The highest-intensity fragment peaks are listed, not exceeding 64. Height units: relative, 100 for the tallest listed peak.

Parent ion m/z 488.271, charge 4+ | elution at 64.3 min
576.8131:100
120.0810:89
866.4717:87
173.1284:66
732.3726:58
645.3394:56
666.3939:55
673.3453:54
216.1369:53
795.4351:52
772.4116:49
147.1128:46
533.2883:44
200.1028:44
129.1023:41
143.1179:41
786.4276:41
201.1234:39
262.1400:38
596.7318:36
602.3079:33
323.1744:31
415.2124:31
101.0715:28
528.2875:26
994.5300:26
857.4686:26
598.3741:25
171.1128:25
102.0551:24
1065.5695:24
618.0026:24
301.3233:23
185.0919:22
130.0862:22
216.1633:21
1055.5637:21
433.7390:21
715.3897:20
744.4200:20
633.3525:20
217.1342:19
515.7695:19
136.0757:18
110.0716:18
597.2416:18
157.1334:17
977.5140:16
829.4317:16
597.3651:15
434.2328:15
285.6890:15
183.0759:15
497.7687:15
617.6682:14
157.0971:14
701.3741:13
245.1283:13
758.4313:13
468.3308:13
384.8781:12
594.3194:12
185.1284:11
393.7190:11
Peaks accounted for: 147.1128 = y1, 666.3939 = y5, 795.4351 = y6, 866.4717 = y7, 433.7390 = y7²⁺, 994.5300 = y8, 497.7687 = y8²⁺, 1065.5695 = y9, 533.2883 = y9²⁺, 617.6682 = y17³⁺, 171.1128 = b2, 701.3741 = b7, 772.4116 = b8, 129.1023 = y1-H2O, 130.0862 = y1-NH3, 143.1179 = a2, 744.4200 = a8, 101.0715 = imm Q, 102.0551 = imm E, 136.0757 = imm Y, 618.0026 = y17³⁺ 13C
First choice: VATRGLCAIAQAESLRYK
Conf.: almost certain
Elemental formula: C84H144N26O25S
Calculated monoisotopic mass: 1949.0517 Da
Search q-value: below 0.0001
Protein: Small ribosomal subunit protein uS3 (Rps3, P62908)
Species: Mus musculus
Measured neutral mass: 1949.055 Da
Order taken from the database: T3-C7, S14-Y17

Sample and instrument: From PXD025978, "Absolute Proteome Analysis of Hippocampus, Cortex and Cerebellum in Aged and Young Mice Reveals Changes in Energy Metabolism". Taxon: Mus musculus. Sample conditions: strain: C57BL/10J; extract: SDS lysate, MED FASP LysC and trypsin digest. Proteins were subjected to digestion with trypsin. The fragmentation method was HCD, and the measurements were made on Q Exactive HF.